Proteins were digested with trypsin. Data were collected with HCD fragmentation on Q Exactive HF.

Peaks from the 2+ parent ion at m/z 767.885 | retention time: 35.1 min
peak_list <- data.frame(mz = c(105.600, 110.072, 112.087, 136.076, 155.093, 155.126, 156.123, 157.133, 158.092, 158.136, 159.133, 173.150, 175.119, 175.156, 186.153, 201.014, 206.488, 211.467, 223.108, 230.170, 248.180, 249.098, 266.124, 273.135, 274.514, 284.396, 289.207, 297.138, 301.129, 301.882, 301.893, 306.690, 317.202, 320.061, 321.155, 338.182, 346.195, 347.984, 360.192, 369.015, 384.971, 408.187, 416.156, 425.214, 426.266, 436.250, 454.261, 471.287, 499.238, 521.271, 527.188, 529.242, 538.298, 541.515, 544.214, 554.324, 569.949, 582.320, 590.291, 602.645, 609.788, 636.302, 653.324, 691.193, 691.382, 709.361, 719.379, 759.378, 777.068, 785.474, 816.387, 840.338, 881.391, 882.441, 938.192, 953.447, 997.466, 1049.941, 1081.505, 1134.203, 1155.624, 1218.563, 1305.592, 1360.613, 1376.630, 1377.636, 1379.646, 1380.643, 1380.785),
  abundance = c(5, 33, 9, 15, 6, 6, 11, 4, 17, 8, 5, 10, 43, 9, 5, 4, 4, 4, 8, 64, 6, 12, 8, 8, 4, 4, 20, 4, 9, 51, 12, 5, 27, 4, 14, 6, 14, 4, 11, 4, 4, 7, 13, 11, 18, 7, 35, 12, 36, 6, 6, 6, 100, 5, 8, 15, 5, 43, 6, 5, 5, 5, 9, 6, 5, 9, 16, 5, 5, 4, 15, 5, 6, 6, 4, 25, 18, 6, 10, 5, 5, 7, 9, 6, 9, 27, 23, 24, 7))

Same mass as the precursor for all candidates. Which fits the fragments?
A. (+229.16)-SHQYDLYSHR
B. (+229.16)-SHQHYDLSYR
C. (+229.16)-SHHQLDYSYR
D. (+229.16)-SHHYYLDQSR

Choice B ((+229.16)-SHQHYDLSYR). Tally of matched b and y ions: 9 for A, 17 for B, 10 for C and 6 for D.

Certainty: almost certain
Marked peaks: 110.072 is imm. H, 112.087 is imm. R-NH3, 136.076 is imm. Y, 158.092 is y1-NH3, 175.119 is y1, 230.170 is whole tag, 266.124 is int. HQ, 273.135 is int. HY-CO, 289.207 is a1, 301.129 is int. HY, 317.202 is b1, 321.155 is y2-NH3, 338.182 is y2, 408.187 is y3-NH3, 416.156 is int. HYD, 425.214 is y3, 426.266 is a2, 436.250 is b2-H2O, 454.261 is b2, 499.238 is b6^2, 521.271 is y4-NH3, 529.242 is int. HYDL, 538.298 is y4, 544.214 is int. QHYD, 554.324 is a3, 582.320 is b3, 590.291 is b8-H2O^2, 609.788 is y9^2, 636.302 is y5-NH3, 653.324 is y5, 691.382 is a4, 719.379 is b4, 816.387 is y6, 882.441 is b5, 953.447 is y7, 997.466 is b6, 1081.505 is y8, 1218.563 is y9